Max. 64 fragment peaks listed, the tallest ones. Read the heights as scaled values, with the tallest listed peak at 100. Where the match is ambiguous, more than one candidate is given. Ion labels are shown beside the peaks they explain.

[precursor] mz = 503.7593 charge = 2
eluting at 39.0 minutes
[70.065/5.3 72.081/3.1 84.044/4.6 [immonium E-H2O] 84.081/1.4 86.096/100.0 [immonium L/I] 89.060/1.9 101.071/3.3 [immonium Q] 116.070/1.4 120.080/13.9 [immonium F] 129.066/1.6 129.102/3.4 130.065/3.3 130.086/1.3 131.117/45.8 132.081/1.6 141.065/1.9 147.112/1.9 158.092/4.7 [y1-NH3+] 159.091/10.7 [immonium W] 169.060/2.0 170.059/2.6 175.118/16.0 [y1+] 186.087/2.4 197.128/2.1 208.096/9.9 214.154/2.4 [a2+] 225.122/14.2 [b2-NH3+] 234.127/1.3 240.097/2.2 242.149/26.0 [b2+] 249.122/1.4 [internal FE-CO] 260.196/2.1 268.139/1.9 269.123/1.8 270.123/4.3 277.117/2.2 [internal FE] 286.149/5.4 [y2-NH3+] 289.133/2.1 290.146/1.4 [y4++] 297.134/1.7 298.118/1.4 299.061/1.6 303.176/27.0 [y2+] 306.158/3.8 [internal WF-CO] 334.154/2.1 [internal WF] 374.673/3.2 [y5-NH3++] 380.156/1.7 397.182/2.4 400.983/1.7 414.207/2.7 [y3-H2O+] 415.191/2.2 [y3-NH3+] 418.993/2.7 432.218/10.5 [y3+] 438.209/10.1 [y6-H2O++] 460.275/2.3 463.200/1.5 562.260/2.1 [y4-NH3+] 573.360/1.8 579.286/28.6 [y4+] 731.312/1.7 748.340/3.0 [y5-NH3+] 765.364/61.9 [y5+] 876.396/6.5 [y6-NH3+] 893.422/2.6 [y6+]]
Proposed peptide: LQWFEQR, high, 99%
Modified residues: none | Chemical formula: C47H67N13O12 | Monoisotopic mass: 1005.5032 Da | Error: +0.8 ppm | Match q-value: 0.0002 | From protein: Cytoplasmic 60S subunit biogenesis factor ZNF622 (ZNF622, A0A8P0THT0) | Residues: 169-175 | Taxon: Canis lupus

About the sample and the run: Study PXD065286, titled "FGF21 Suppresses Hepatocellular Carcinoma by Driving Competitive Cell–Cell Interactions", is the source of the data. The origin of the sample is Canis lupus familiaris. The study asks how oncogenic hepatocytes trigger cell competition through FGF21, and whether S-nitrosylation of ASK1 drives this. This proteomics run maps S-nitrosylated cysteines on FLAG-tagged canine ASK1 from MDCK cells after tetracycline-induced Scrib knockdown. Sample conditions: strain: MDCK; material: cells; genotype: FLAG-tagged ASK1 stable expression with tetracycline-inducible Scrib shRNA; extract: biotin switch, anti-FLAG immunoprecipitation of ASK1, trypsin digest. Cleavage enzyme: trypsin. The measurements were made on Q Exactive.